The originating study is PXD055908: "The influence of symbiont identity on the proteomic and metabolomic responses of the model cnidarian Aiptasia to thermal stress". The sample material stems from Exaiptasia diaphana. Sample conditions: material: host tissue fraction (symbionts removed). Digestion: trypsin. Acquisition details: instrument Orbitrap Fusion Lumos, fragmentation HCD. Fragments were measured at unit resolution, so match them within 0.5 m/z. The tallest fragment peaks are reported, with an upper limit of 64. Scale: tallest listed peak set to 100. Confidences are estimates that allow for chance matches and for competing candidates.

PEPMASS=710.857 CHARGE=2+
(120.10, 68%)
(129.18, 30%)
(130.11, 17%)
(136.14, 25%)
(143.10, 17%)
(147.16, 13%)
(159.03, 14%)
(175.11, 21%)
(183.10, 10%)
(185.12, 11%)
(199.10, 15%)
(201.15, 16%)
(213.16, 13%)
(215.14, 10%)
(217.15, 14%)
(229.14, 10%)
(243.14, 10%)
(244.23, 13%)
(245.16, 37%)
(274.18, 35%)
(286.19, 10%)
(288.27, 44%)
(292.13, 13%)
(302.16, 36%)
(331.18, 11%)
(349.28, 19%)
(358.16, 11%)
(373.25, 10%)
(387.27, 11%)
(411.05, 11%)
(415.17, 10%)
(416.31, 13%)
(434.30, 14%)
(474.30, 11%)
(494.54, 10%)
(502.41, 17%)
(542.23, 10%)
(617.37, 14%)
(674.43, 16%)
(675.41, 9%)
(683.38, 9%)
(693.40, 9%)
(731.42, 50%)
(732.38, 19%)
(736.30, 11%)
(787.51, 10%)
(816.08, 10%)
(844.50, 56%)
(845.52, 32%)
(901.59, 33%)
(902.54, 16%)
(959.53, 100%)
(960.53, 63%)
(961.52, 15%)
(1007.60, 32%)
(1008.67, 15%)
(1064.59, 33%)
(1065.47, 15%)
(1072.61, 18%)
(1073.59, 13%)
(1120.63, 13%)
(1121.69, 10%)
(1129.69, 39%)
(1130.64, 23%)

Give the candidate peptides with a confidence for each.
GSFGIDLNDEVVR
Confidence: 99%

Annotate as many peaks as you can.
y1 (175.11), y2 (274.18), y3 (373.25), y4 (502.41), y5 (617.37), y6 (731.42), y7 (844.50), y8 (959.53), y9 (1072.61), y10 (1129.69), b3 (292.13), b4 (349.28), b4-18 (331.18), a5 (434.30), imm(F) (120.10), y6 13C (732.38), y7 13C (845.52), y8 13C (960.53), y9 13C (1073.59), y10 13C (1130.64)

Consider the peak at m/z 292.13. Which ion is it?
It is b3 at m/z 292.13: the first 3 residues (GSF), charge 1+.

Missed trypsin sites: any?
No missed sites.

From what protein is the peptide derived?
NAD(P) transhydrogenase, mitochondrial (A0A913XUK3), residues 422 to 434.

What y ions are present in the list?
y1, y2, y3, y4, y5, y6, y7, y8, y9 and y10.